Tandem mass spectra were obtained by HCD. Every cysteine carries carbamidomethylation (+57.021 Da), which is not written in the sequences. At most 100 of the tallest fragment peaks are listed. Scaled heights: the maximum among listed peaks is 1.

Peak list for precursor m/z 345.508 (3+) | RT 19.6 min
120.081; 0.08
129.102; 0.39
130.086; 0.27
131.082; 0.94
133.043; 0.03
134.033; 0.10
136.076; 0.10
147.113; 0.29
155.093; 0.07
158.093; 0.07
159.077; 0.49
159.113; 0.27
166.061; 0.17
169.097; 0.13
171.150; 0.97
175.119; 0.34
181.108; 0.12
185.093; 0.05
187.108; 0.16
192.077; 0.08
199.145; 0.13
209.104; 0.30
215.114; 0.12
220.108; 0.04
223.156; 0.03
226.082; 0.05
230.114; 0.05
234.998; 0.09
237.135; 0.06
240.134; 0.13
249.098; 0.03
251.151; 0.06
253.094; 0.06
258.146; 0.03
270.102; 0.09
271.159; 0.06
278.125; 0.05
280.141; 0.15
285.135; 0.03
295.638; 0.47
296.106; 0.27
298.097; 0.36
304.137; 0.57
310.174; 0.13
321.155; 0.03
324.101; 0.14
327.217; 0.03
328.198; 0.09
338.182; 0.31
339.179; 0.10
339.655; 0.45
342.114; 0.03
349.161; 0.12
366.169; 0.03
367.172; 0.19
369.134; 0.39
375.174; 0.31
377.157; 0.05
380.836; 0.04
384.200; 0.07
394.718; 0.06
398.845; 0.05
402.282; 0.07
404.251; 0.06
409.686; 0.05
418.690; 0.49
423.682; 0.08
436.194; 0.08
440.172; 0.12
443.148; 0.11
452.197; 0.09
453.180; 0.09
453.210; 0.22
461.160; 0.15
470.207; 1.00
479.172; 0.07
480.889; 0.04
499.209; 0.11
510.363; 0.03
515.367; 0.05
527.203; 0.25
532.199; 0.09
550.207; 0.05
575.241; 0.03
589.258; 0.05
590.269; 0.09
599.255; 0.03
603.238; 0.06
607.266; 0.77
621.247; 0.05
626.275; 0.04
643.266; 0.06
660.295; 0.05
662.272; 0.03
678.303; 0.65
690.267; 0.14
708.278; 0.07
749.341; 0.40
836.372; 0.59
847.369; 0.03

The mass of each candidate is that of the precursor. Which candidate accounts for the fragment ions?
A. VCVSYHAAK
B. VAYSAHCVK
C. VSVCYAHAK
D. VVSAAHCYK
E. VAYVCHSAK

Answer D: VVSAAHCYK.

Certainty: confident, 99%
Labelled peaks: 129.102 [y_1-18], 130.086 [y_1-17], 131.082 [int(SA-28)], 133.043 [immonium C(cam)], 136.076 [immonium Y], 147.113 [y_1], 159.077 [int(SA)], 159.113 [int(VS-28)], 169.097 [int(VS-18)], 171.150 [a_2], 181.108 [int(AH-28)], 187.108 [int(VS)], 199.145 [b_2], 209.104 [int(AH)], 230.114 [int(SAA)], 240.134 [int(VSA-18)], 258.146 [int(VSA)], 270.102 [int(HC-28)], 280.141 [int(AAH)], 296.106 [int(CY-28)], 298.097 [int(HC)], 304.137 [y_4(2+)], 310.174 [y_2], 324.101 [int(CY)], 339.655 [y_5(2+)], 367.172 [int(SAAH)], 369.134 [int(AHC)], 375.174 [y_6(2+)], 409.686 [y_7-18(2+)], 418.690 [y_7(2+)], 440.172 [int(AAHC)], 452.197 [y_3-18], 453.180 [y_3-17], 461.160 [int(HCY)], 470.207 [y_3], 532.199 [int(AHCY)], 589.258 [y_4-18], 607.266 [y_4], 678.303 [y_5], 749.341 [y_6], 836.372 [y_7]